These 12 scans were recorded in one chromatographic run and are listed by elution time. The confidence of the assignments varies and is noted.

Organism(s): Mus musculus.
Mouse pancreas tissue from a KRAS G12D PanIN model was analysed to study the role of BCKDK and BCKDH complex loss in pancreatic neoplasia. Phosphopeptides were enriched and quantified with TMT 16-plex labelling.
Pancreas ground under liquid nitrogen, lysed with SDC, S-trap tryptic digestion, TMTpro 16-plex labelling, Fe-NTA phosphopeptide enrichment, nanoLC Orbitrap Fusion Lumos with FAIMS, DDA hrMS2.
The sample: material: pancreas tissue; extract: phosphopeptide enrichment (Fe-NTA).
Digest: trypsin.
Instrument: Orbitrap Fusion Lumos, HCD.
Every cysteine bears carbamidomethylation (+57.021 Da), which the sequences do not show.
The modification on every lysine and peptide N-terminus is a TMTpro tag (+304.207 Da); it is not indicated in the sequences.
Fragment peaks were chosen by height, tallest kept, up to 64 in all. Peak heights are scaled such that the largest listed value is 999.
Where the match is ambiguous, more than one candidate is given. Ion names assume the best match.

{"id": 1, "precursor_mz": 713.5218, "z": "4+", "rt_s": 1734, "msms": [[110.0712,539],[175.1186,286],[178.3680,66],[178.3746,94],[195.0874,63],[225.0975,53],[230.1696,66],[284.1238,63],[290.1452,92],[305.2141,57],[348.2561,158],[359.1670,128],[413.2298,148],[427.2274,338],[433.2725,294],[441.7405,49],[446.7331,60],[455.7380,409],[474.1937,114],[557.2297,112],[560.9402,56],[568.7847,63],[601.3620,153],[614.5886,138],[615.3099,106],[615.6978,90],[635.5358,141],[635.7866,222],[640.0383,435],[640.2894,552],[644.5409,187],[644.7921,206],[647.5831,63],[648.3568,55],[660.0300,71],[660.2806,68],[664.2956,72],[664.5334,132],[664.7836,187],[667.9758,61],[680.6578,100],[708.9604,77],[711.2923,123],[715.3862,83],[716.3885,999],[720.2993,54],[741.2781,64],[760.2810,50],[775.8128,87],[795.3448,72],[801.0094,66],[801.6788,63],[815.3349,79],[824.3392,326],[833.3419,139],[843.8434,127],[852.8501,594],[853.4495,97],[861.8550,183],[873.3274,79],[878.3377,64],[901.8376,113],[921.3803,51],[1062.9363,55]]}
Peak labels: {"y1": 175.1186, "y2": 290.1452, "b2": 433.2725, "b4": 601.3620, "b5": 716.3885, "b6": 853.4495, "b6++": 427.2274, "b7++": 455.7380, "b9++": 568.7847, "y3-H3PO4": 359.1670, "y4-H3PO4": 474.1937, "y9-H3PO4++": 615.6978, "b7-H2O++": 446.7331, "PAD internal": 284.1238, "H immonium": 110.0712, "tag ion": 305.2141}
Sequence: GAPADHGPEGSGGERHS(ph)DT(ph)DS(ph)DR (moderate, 65%); else GAPADHGPEGS(ph)GGERHS(ph)DTDS(ph)DR (very weak, 15%); else GAPADHGPEGS(ph)GGERHSDT(ph)DS(ph)DR (very weak, 10%)
Measured neutral mass: 2850.058 Da

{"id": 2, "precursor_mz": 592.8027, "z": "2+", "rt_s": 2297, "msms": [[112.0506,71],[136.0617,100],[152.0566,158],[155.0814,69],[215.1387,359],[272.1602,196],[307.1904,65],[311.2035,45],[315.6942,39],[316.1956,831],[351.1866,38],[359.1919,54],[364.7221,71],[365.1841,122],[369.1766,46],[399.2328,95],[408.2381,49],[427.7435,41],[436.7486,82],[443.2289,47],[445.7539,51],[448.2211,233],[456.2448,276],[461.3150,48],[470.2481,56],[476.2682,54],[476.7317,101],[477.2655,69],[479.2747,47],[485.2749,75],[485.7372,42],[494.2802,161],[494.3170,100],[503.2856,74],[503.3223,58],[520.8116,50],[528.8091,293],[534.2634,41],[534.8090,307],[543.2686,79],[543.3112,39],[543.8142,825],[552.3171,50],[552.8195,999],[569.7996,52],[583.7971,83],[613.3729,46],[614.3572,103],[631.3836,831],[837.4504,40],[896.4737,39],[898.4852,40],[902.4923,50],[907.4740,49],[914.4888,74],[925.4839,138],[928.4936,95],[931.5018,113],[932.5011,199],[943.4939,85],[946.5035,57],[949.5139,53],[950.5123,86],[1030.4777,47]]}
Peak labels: {"y2": 215.1387, "y3": 272.1602, "y4": 359.1919, "y5": 456.2448, "b1": 461.3150, "b6++": 485.7372, "b7++": 534.2634, "b3-H3PO4": 631.3836, "b4-H3PO4++": 364.7221, "b5-H3PO4++": 408.2381, "b5-H2O++": 448.2211, "b6-H3PO4++": 436.7486, "b6-H2O++": 476.7317, "b7-H3PO4++": 485.2749, "p-H3PO4++": 543.8142, "p-H2O++": 583.7971}
Sequence: RST(ph)PSGPV (moderate, 80%); else RS(ph)TPSGPV (very weak, 15%)
Measured neutral mass: 1183.591 Da

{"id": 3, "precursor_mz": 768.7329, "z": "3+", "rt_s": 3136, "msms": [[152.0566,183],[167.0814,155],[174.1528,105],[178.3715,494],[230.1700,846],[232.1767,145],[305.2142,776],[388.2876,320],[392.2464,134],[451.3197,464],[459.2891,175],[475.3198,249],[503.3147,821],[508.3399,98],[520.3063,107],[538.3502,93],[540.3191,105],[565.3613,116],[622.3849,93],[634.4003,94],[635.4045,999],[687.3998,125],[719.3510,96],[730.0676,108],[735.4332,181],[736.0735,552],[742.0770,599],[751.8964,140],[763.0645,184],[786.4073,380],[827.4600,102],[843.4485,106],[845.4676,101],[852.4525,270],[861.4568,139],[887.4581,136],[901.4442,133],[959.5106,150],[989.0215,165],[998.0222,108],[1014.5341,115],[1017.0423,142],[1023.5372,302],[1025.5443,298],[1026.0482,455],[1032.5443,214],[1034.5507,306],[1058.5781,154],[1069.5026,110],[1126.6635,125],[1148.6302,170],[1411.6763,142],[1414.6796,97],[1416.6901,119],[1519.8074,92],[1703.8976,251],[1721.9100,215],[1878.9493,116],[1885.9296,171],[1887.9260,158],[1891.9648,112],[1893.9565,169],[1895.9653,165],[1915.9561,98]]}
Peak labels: {"y1": 451.3197, "y2": 538.3502, "y3": 635.4045, "y15++": 901.4442, "b2": 503.3147, "b4": 687.3998, "b6": 845.4676, "b7": 959.5106, "b8": 1058.5781, "b13++": 751.8964, "y9-H3PO4": 1148.6302, "y13-H3PO4": 1519.8074, "y15-H3PO4": 1703.8976, "y15-H3PO4++": 852.4525, "b6-H2O": 827.4600, "b14-H3PO4++": 786.4073, "a2": 475.3198, "p-H3PO4+++": 736.0735, "tag ion": 305.2142}
Sequence: PTPSGTNVGSSGRS(ph)PSK (very strong, 98%)
Bond coverage: 9 of 16
Measured neutral mass: 2303.177 Da

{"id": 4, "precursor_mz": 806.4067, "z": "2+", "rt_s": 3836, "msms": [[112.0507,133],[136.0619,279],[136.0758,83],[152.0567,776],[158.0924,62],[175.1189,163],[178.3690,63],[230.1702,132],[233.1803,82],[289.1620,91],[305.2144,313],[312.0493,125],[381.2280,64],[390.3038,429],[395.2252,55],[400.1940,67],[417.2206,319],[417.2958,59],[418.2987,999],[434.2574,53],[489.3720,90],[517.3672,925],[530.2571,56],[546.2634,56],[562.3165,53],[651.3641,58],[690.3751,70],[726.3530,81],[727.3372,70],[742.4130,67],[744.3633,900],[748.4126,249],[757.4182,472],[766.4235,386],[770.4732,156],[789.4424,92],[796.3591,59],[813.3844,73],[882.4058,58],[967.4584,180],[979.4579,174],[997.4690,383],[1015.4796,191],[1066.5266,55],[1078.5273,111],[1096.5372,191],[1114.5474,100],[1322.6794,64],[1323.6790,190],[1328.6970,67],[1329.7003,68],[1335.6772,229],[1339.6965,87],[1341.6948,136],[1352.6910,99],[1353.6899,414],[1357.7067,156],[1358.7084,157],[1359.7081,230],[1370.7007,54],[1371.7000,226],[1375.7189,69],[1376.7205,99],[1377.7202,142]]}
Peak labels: {"y1": 175.1189, "y3": 289.1620, "y4": 417.2206, "y5": 546.2634, "y7": 744.3633, "b1": 418.2987, "b2": 517.3672, "y1-NH3": 158.0924, "y4-NH3": 400.1940, "y7-H2O": 726.3530, "y7-NH3": 727.3372, "y8-H3PO4": 813.3844, "y10-H3PO4": 997.4690, "y11-H3PO4": 1096.5372, "b5-H3PO4": 770.4732, "a1": 390.3038, "a2": 489.3720, "p-H3PO4++": 757.4182, "tag ion": 305.2144}
Sequence: IVPSS(ph)PTEQGGR (strong, 95%); else IVPS(ph)SPTEQGGR (very weak, 5%)
Bond coverage: 7 of 11
Measured neutral mass: 1610.799 Da

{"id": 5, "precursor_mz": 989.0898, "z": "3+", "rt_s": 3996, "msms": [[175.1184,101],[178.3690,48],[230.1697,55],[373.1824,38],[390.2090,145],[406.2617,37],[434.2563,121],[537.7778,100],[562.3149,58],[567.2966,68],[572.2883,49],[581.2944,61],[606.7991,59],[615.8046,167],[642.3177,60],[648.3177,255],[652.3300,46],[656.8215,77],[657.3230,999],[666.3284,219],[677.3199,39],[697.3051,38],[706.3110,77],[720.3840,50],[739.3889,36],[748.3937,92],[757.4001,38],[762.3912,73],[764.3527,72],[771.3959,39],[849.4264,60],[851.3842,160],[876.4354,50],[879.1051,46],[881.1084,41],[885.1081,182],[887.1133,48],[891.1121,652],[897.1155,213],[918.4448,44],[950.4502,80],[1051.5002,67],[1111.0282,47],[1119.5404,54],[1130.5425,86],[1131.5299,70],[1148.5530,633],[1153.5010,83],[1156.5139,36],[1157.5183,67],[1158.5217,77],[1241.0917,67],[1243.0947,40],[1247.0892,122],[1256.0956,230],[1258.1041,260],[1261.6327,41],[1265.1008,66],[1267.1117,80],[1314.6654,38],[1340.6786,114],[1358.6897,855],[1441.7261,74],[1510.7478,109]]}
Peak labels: {"y1": 175.1184, "y3": 390.2090, "y6": 677.3199, "y7": 764.3527, "y8": 851.3842, "y9": 950.4502, "y10": 1051.5002, "y11": 1148.5530, "y12": 1261.6327, "y13": 1358.6897, "b1": 434.2563, "b2": 562.3149, "b4": 720.3840, "b5": 849.4264, "y3-NH3": 373.1824, "y11-H2O": 1130.5425, "y11-NH3": 1131.5299, "y13-H2O": 1340.6786, "y14-H3PO4": 1441.7261, "b6-H3PO4": 918.4448, "b7-H3PO4++": 537.7778, "b8-H3PO4++": 581.2944, "a1": 406.2617}
Sequence: EQGTES(ph)RSS(ph)T(ph)PLPTVSSSAENTR (moderate, 75%); else EQGTES(ph)RS(ph)ST(ph)PLPTVSSSAENTR (very weak, 15%); else EQGTESRS(ph)S(ph)T(ph)PLPTVSSSAENTR (very weak, 5%)
Measured neutral mass: 2964.248 Da

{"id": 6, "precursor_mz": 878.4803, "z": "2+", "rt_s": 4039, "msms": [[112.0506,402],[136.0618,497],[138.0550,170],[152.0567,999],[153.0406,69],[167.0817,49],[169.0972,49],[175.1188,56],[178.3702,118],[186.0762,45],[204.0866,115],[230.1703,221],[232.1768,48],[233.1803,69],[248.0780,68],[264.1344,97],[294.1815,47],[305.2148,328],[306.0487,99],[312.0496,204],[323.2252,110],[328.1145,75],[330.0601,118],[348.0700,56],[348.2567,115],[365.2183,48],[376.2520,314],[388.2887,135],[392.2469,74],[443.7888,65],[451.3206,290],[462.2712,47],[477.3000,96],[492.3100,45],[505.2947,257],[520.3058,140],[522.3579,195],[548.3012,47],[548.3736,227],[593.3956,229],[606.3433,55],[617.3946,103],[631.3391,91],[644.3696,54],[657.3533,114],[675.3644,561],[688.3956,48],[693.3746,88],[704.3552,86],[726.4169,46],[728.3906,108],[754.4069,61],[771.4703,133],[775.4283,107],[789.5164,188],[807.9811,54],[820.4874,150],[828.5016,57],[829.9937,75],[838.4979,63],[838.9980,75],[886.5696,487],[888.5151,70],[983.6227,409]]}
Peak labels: {"y1": 451.3206, "y2": 522.3579, "y3": 593.3956, "y5": 789.5164, "y6": 886.5696, "y6++": 443.7888, "y7": 983.6227, "y7++": 492.3100, "b1": 376.2520, "b2": 505.2947, "b3": 606.3433, "b4-H3PO4": 675.3644, "a1": 348.2567, "a2": 477.3000, "PPV internal": 294.1815, "PPVA internal": 365.2183, "PPPVA internal": 462.2712, "tag ion": 305.2148}
Sequence: AETS(ph)PPPVAAK (very strong, 99%)
Bond coverage: 9 of 10
Measured neutral mass: 1754.946 Da

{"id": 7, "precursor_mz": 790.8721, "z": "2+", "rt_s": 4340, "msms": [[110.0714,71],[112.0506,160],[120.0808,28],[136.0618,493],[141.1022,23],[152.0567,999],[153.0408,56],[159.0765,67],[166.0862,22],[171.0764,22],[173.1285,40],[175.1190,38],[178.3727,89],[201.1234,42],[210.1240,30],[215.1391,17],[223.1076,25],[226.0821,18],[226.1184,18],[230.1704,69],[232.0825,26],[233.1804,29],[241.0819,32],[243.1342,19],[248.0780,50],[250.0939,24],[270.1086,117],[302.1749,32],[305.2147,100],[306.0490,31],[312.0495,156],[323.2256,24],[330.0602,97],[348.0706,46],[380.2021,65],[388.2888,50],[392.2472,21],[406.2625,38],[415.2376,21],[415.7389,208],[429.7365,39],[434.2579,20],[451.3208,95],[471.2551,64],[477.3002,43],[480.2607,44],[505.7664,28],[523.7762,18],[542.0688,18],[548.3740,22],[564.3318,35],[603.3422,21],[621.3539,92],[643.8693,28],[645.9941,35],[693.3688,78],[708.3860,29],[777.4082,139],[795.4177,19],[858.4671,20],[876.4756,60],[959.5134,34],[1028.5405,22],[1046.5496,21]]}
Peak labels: {"b1": 406.2625, "b2": 477.3002, "b3": 564.3318, "b4": 621.3539, "b5": 708.3860, "b6": 795.4177, "y2-H2O": 159.0765, "b4-H2O": 603.3422, "b6-H2O": 777.4082, "b7-H2O": 876.4756, "tag ion": 305.2147}
Sequence: TASGSSVTS(ph)LEGT (weak, 40%); else TASGSSVT(ph)SLEGT (very weak, 20%); else TASGSSVTSLEGT(ph) (very weak, 10%)
Measured neutral mass: 1579.730 Da

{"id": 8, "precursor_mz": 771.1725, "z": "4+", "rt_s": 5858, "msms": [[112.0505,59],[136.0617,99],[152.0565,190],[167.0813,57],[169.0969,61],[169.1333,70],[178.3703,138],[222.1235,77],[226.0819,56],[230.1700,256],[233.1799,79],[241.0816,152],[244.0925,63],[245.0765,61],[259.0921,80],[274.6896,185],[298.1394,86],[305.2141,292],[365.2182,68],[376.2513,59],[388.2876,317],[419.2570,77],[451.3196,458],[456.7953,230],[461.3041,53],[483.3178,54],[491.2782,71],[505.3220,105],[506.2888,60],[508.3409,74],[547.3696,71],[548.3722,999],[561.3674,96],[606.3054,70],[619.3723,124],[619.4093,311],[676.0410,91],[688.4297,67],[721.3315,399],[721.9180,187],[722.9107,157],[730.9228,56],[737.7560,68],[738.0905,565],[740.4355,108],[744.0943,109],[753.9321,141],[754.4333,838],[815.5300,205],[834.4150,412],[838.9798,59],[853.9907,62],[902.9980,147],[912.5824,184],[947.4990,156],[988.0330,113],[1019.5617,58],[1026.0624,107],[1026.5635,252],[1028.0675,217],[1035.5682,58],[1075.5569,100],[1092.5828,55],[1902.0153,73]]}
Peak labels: {"y1": 451.3196, "y2": 548.3722, "y2++": 274.6896, "y3": 619.4093, "y5": 815.5300, "y6": 912.5824, "y6++": 456.7953, "y7++": 505.3220, "b1": 376.2513, "b2": 491.2782, "b3": 606.3054, "b4": 721.3315, "b5": 834.4150, "b6": 947.4990, "b7": 1075.5569, "b8++": 754.4333, "b11++": 902.9980, "b13-H3PO4++": 988.0330, "PA internal": 169.0969, "PAE internal": 298.1394, "PPVA internal": 365.2182, "QK internal": 561.3674, "tag ion": 305.2141}
Sequence: ADDDIIQKPAETS(ph)PPPVAPK (strong, 85%); else ADDDIIQKPAET(ph)SPPPVAPK (very weak, 15%)
Bond coverage: 15 of 19
Measured neutral mass: 3080.661 Da

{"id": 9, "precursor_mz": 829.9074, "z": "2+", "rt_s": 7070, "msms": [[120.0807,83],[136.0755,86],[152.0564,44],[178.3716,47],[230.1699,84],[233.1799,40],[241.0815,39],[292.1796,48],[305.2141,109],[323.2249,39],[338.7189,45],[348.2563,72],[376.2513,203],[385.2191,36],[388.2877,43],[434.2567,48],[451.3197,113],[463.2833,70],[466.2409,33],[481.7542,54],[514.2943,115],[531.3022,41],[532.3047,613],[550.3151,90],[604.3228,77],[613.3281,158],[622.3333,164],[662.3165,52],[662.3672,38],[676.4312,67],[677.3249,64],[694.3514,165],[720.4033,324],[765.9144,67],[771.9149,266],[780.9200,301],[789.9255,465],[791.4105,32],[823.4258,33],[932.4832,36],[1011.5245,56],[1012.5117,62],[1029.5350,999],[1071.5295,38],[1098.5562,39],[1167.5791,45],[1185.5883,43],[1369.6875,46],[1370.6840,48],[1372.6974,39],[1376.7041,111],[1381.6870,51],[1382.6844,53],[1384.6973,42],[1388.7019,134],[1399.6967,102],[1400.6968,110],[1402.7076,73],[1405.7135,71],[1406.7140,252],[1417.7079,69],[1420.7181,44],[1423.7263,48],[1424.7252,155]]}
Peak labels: {"y6": 720.4033, "y8": 932.4832, "y9": 1029.5350, "b1": 376.2513, "b2": 463.2833, "b9++": 662.3165, "y9-H2O": 1011.5245, "y9-NH3": 1012.5117, "y10-H3PO4": 1098.5562, "y11-H3PO4": 1185.5883, "b3-H3PO4": 532.3047, "b9-H3PO4++": 613.3281, "a1": 348.2563, "p-H3PO4++": 780.9200, "DRI internal": 385.2191, "PPDR internal": 466.2409, "PPDRID internal": 694.3514, "F immonium": 120.0807, "tag ion": 305.2141}
Sequence: ASS(ph)PPDRIDIFG (moderate, 80%)
Measured neutral mass: 1657.800 Da

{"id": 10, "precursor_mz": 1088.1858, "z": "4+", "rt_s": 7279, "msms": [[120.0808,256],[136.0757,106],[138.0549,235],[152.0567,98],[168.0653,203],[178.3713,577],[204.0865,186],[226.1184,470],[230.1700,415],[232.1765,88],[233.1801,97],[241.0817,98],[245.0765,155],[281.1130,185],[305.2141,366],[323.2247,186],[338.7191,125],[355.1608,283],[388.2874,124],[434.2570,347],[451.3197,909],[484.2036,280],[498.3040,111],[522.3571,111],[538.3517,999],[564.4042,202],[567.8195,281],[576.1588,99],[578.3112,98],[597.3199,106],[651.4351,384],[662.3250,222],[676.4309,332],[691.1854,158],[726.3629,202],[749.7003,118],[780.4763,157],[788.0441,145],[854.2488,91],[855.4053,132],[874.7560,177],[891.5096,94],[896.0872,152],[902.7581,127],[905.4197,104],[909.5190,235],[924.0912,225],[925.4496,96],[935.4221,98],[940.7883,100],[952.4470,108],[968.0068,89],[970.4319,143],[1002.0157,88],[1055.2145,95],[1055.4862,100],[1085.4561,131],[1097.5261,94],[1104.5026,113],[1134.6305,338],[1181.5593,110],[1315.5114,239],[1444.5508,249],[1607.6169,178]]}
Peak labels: {"y1": 451.3197, "y2": 538.3517, "y3": 651.4351, "y4": 780.4763, "y5": 909.5190, "y7": 1134.6305, "y7++": 567.8195, "b1": 434.2570, "b2": 597.3199, "b3": 726.3629, "b4": 855.4053, "b5": 970.4319, "b6": 1085.4561, "b8": 1315.5114, "b9": 1444.5508, "b10": 1607.6169, "y5-H2O": 891.5096, "PQ internal": 226.1184, "ED internal": 245.0765, "EPQ internal": 355.1608, "EPQE internal": 484.2036, "F immonium": 120.0808, "Y immonium": 136.0757, "tag ion": 305.2141}
Sequence: EYEEDDDDEYDS(ph)EM(ox)DDFIEDEGEPQEEISK isolated at M+1 (strong, 95%)
Bond coverage: 15 of 29
Measured neutral mass: 4348.714 Da (M+1 peak)

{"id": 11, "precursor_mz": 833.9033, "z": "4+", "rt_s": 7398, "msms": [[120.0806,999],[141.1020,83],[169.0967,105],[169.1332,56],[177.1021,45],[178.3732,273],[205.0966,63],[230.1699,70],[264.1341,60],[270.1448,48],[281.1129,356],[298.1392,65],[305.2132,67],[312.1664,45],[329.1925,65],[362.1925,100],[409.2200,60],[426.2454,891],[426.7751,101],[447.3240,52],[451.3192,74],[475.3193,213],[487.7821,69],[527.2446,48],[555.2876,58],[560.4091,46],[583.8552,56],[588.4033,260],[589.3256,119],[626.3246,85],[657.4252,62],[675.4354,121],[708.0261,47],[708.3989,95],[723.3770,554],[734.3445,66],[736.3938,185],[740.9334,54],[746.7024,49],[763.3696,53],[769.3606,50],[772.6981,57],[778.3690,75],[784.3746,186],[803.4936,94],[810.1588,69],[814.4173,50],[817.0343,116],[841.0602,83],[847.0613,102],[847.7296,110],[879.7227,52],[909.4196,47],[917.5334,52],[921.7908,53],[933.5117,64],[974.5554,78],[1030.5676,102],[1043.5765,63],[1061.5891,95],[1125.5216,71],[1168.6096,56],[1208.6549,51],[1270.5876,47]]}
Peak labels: {"y3": 329.1925, "y4": 426.2454, "y5": 555.2876, "y6": 626.3246, "y7": 723.3770, "y7++": 362.1925, "y9": 933.5117, "y10": 1030.5676, "b2": 475.3193, "b3": 588.4033, "b4": 675.4354, "b5": 803.4936, "b6": 917.5334, "b7": 974.5554, "b8": 1061.5891, "b9": 1208.6549, "y3-NH3": 312.1664, "y4-NH3": 409.2200, "b4-H2O": 657.4252, "b8-H2O": 1043.5765, "a2": 447.3240, "a3": 560.4091, "PA-CO internal": 141.1020, "PA internal": 169.0967, "FG-CO internal": 177.1021, "FG internal": 205.0966, "PAE internal": 298.1392, "PVSGGE internal": 527.2446, "F immonium": 120.0806, "tag ion": 305.2132}
Sequence: GLLSQNGSFGPS(ph)PVSGGECSPPLPAEPPGR (weak, 50%); else GLLSQNGSFGPSPVSGGECS(ph)PPLPAEPPGR (weak, 40%); else GLLSQNGSFGPSPVS(ph)GGECSPPLPAEPPGR (very weak, 10%)
Measured neutral mass: 3331.584 Da

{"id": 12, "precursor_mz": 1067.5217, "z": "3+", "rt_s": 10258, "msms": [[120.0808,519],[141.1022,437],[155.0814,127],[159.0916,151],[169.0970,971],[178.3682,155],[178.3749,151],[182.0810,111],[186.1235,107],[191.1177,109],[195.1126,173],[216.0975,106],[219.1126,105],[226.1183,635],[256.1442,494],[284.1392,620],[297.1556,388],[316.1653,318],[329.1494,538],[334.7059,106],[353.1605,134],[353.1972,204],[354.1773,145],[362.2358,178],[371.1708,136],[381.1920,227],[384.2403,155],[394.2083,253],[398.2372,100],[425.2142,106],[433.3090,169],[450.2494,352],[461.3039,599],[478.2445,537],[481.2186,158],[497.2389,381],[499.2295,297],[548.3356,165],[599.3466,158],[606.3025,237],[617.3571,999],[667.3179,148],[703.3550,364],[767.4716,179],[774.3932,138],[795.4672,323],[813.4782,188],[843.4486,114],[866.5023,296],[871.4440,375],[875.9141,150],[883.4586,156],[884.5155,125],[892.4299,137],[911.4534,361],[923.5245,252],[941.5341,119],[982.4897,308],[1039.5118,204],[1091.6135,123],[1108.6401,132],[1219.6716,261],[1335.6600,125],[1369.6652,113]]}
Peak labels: {"y1": 182.0810, "y2": 329.1494, "y4": 497.2389, "b1": 362.2358, "b2": 461.3039, "b3": 548.3356, "b6": 911.4534, "b7": 982.4897, "b8": 1039.5118, "b11": 1335.6600, "b4-H3PO4": 617.3571, "b6-H3PO4": 813.4782, "b7-H3PO4": 884.5155, "b8-H3PO4": 941.5341, "a2": 433.3090, "a6": 883.4586, "AGP internal": 226.1183, "PAQ internal": 297.1556, "PAF internal": 316.1653, "PWS-H2O internal": 353.1605, "GPAQ internal": 354.1773, "PWS internal": 371.1708, "PPW internal": 381.1920, "PAQP internal": 394.2083, "PPPW internal": 478.2445, "PWSQ internal": 499.2295, "PPWPQ internal": 606.3025, "PAPWSQ internal": 667.3179, "PPPWPQ internal": 703.3550, "F immonium": 120.0808, "W immonium": 159.0916}
Sequence: GVSS(ph)PVAGPAQPPPWPQPAPWSQPAFY (moderate, 75%)
Measured neutral mass: 3199.543 Da